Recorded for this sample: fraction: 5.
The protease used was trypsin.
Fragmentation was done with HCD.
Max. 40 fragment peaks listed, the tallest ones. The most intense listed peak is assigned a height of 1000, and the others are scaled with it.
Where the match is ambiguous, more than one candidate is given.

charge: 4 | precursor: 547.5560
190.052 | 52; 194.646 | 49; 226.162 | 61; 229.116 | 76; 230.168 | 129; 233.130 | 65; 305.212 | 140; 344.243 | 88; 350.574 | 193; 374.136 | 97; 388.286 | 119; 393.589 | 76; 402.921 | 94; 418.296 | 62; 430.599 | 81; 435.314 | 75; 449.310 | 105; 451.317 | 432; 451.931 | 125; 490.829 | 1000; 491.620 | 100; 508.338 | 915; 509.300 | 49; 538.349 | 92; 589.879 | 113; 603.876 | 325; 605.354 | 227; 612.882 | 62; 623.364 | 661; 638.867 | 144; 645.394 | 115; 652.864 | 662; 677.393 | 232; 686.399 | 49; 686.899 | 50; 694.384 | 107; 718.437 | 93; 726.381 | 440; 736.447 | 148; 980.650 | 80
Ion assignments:
m/z 226.162: y1 2+
m/z 229.116: int. ID
m/z 305.212: tag ion
m/z 344.243: b3 2+
m/z 374.136: int. PEM(+15.99)
m/z 418.296: b1
m/z 449.310: b5 2+
m/z 451.317: y1
m/z 490.829: b6-H3PO4 2+
m/z 508.338: y2
m/z 603.876: b8-H3PO4 2+
m/z 605.354: y3-H2O
m/z 623.364: y3
m/z 652.864: b8 2+
m/z 677.393: b9-H3PO4 2+
m/z 718.437: y4-H2O
m/z 726.381: b9 2+
m/z 736.447: y4
m/z 980.650: b6-H3PO4
Peptide matches:
  (+304.21)-ILRPLT(+79.97)PEM(+15.99)IDGK(+304.21)	0.99
Modified residues: a TMTpro tag on the N-terminus, phosphorylation on T6, oxidation on M9 and a TMTpro tag on K13
Monoisotopic mass: 2186.2031 Da
Precursor mass error: -3.8 ppm
Matched intensity: 75%
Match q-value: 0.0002
Observed mass: 2186.195 Da